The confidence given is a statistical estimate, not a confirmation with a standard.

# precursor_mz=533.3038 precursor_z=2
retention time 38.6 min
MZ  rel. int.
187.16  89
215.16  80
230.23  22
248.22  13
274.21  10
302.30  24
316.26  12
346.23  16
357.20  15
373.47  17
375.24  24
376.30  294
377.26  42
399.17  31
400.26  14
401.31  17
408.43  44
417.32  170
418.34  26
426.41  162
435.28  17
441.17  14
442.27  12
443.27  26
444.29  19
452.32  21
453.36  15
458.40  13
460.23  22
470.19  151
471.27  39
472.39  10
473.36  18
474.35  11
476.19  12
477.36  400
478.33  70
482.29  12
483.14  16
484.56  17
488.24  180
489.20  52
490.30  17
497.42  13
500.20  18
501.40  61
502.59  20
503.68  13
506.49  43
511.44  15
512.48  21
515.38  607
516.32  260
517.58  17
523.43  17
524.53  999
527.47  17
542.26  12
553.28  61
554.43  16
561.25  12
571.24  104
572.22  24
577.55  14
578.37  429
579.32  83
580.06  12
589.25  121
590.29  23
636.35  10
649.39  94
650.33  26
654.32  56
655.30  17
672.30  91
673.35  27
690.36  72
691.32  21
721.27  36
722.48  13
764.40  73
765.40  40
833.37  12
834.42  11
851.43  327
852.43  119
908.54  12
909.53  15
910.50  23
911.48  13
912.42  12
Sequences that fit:
#1 TLSDATTK(tmt)	0.99
PTMs: a TMT 6/10/11-plex tag on K8
Elemental formula: C42[13C]4H81N10[15N]O17
Bonds covered: 6 of 7
From protein: CYFIP-related Rac1 interactor B (CYRIB, Q9NUQ9)
Taxon: Homo sapiens
Stretches of unproven order: T1-L2
Identified fragments: a2 (187.16), b2 (215.16), b3 (302.30), y1 (376.30), y1 isotope (377.26), b4-H2O (399.17), b4 or y6-H2O++ (417.32), y6++ (426.41), b5-H2O (470.19), b5-H2O isotope (471.27), y2 (477.36), y2 isotope (478.33), b5 (488.24), b5 isotope (489.20), precursor-H2O++ (524.53), b6-H2O (571.24), b6-H2O isotope (572.22), y3 (578.37), y3 isotope (579.32), b6 (589.25), b6 isotope (590.29), y4 (649.39), y4 isotope (650.33), b7-H2O (672.30), b7-H2O isotope (673.35), b7 (690.36), b7 isotope (691.32), y5 (764.40), y5 isotope (765.40), y6 (851.43), y6 isotope (852.43)

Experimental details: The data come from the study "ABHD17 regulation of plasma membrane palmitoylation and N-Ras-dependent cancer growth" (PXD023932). Taxon: Homo sapiens. Conditions of this sample: strain: OCI-AML3; material: cells. Enzyme used for proteolysis: trypsin. Fragmentation used: CID. MS2 resolution: low (0.5 m/z tolerance).